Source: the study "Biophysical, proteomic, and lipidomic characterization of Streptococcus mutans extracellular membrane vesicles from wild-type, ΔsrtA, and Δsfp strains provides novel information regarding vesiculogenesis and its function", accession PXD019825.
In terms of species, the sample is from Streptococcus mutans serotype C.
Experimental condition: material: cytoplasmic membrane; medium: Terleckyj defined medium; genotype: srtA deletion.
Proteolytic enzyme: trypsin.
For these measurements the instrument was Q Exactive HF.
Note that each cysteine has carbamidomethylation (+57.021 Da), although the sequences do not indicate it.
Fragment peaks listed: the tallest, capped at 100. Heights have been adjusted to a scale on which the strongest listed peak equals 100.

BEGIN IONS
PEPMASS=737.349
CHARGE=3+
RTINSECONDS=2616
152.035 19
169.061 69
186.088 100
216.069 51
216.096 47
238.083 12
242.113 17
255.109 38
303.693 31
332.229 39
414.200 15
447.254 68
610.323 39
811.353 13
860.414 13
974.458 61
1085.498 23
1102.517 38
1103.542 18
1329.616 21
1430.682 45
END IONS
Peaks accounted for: 332.229 = y3 +GKK; 447.254 = y4 +N[Deamidated]; 610.323 = y5 +Y; 860.414 = y7 +SY; 974.458 = y8 +N; 1102.517 = y9 +Q; 1430.682 = y12 +TNL; 186.088 = b2 +GQ; 1085.498 = y9-NH3; 169.061 = b2-NH3; 255.109 = b3-H2O; 216.096 = internal QS
Proposed sequence: GQSATATYTNLQNSYYN[Deamidated]GKK
Assignment confidence: 0.90
Mods: deamidation on N17
Backbone bonds with an ion: 8 of 19
Precursor neutral mass: 2209.025 Da